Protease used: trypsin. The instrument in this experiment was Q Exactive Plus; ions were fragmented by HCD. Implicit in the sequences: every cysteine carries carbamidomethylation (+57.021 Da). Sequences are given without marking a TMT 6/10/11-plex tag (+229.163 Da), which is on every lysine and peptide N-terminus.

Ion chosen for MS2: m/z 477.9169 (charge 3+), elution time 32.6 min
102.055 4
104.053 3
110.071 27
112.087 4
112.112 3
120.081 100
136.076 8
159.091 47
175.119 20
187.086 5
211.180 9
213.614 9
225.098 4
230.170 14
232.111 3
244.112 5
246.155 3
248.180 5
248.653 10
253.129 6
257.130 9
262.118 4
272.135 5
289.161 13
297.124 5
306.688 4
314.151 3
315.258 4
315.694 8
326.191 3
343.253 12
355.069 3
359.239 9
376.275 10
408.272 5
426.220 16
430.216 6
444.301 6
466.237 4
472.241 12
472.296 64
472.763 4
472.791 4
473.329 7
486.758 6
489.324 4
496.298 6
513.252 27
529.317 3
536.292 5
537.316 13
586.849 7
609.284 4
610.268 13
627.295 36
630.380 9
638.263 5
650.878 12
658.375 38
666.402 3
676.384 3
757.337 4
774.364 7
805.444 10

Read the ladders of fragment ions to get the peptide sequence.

The precursor appears at m/z 477.9169 with charge 3+; its neutral mass is 1430.729 Da.

y series, C-terminal end first, starting from the mass of water plus a proton (19.018):
y1 175.119: +156.101 = R
y2 289.161: +114.042 = N
y3 426.220: +137.059 = H
y4 513.252: +87.032 = S
y5 627.295: +114.043 = N
y6 774.364: +147.069 = F
Subtracting the last y ion from MH+: 657.37 = residues left unassigned

The b-ion series, read from the N-terminus, with a start of 1.007 (one proton):
b1 343.253: +342.246 = L/I with the terminal +229.16
b2 472.296: +129.043 = E
b3 658.375: +186.079 = W
b4 805.444: +147.069 = F

The match is the peptide LEWFNSHNR. Its calculated mass is 1430.726 Da. These steps cannot tell L from I.

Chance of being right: 99%
Assignments:
* 120.081 = imm(F)
* 472.296 = b2
* 159.091 = imm(W)
* 658.375 = b3
* 627.295 = y5
* 110.071 = imm(H)
* 513.252 = y4
* 175.119 = y1
* 426.220 = y3
* 230.170 = intact tag
* 289.161 = y2
* 610.268 = y5-NH3
* 343.253 = b1
* 472.241 = precursor-NH3³⁺
* 805.444 = b4
* 630.380 = a3
* 213.614 = y3²⁺
* 257.130 = y4²⁺
* 774.364 = y6
* 444.301 = a2
* 272.135 = y2-NH3
* 262.118 = FN internal
* 315.258 = a1
* 757.337 = y6-NH3
* 225.098 = SH internal
* 102.055 = imm(E)
* 112.087 = imm(R-NH3)
* 609.284 = y5-H2O
* 314.151 = y5²⁺